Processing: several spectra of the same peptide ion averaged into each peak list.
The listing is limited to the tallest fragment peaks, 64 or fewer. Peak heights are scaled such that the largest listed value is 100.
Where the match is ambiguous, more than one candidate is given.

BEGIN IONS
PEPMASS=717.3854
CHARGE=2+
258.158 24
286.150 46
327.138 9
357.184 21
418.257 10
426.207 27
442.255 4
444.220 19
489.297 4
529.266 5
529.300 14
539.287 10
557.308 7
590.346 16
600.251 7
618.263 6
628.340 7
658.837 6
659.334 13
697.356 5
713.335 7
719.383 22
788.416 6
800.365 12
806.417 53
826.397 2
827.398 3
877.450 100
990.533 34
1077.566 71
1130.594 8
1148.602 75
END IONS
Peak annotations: y4 (418.257), y5 (489.297), y6 (590.346), y7 (719.383), y8 (806.417), y9 (877.450), y10 (990.533), y11 (1077.566), y11(2+) (539.287), y12 (1148.602), b2 (286.150), b3 (357.184), b4 (444.220), b5 (557.308), b6 (628.340), y8-H2O (788.416), y12-H2O (1130.594), y13-H2O(2+) (658.837), y13-NH3(2+) (659.334), b4-H2O (426.207), b7-H2O (697.356), b8-H2O (826.397), a2 (258.158), a5 (529.300)
Peptide matches: {"VWASIASETASAIK": 0.99}
Modifications: none | Calculated monoisotopic mass: 1432.7562 Da | Residues the ladder does not order: V1-W2, S11-K14

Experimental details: The sample was prepared from Zea mays. The experiment used CID for fragmentation.